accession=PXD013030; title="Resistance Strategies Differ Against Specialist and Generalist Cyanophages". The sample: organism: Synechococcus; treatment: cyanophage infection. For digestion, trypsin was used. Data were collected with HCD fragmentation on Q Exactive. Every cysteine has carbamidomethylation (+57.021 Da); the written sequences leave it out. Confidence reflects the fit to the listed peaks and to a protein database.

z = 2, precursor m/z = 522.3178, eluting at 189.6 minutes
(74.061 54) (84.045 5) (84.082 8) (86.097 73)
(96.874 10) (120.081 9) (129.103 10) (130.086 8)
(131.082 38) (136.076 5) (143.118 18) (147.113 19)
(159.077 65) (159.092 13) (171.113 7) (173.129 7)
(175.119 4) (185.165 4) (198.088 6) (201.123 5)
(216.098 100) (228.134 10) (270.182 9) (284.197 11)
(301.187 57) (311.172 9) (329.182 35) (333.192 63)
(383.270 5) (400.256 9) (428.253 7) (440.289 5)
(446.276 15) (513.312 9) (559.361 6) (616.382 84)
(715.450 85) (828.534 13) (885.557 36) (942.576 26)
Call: TGGLVGLIWK (prob. 99%)
Modifications: none
Chemical formula: C50H82N12O12
Monoisotopic mass: 1042.6175 Da
Cleavages seen: 9 of 9
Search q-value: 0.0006
Cleavage: one end was not made by the enzyme
Annotated peaks: 74.061 = a1, 84.082 = K-NH3 immonium, 86.097 = L/I immonium, 129.103 = y1-H2O, 130.086 = y1-NH3, 131.082 = a2, 143.118 = internal-GL-CO, 147.113 = y1, 159.077 = b2, 159.092 = W immonium, 171.113 = internal-GL, 198.088 = b3-H2O, 216.098 = b3, 228.134 = internal-GGL, 270.182 = internal-GLV, 284.197 = internal-GLI, 301.187 = a4, 311.172 = b4-H2O, 329.182 = b4, 333.192 = y2, 400.256 = a5, 428.253 = b5, 446.276 = y3, 513.312 = precursor-H2O²⁺, 559.361 = y4, 616.382 = y5, 715.450 = y6, 828.534 = y7, 885.557 = y8, 942.576 = y9